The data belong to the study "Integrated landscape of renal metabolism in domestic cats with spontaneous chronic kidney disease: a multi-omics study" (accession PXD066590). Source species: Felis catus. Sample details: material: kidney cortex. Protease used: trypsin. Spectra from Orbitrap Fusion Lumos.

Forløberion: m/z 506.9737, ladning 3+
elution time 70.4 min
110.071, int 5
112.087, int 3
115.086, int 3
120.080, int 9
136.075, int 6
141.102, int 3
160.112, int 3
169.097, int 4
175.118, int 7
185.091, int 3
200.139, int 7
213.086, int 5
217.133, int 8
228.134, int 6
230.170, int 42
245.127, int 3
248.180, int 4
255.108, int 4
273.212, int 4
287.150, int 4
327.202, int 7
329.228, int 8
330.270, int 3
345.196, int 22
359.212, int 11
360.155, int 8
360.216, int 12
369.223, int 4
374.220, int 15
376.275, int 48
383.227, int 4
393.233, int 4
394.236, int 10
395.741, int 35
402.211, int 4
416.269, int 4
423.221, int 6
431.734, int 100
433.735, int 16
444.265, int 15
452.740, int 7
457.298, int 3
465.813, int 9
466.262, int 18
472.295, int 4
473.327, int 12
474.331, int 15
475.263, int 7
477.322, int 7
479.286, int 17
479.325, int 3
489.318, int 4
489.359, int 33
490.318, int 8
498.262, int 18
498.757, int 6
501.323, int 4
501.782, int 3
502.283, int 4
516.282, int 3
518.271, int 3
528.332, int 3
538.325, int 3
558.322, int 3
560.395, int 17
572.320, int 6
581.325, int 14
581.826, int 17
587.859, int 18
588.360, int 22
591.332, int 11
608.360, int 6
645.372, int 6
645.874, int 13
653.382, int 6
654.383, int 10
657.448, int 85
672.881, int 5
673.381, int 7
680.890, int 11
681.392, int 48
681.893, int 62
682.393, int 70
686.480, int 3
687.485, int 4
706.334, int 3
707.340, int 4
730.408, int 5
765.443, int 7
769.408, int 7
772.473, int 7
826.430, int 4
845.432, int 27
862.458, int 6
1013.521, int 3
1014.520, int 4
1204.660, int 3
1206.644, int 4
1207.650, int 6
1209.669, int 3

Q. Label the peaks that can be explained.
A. 376.275 = y1; 489.359 = y2; 560.395 = y3; 657.448 = y4; 329.228 = y4^2; 772.473 = y5; 538.325 = y7^2; 587.859 = y8^2; 345.196 = b1; 444.265 = b2; 591.332 = b3; 374.220 = b4^2; 862.458 = b5; 431.734 = b5^2; 572.320 = b8^2; 730.408 = b4-NH3; 845.432 = b5-NH3; 423.221 = b5-NH3^2; 1013.521 = b7-NH3; 416.269 = a2; 518.271 = internal-VFRD; 112.087 = immonium R-NH3; 120.080 = immonium F; 230.170 = cleaved tag; 588.360 = y8^2 isotope

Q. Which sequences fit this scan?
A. (+229.16)-DVFRDPALK(+229.16) (prob. 0.99)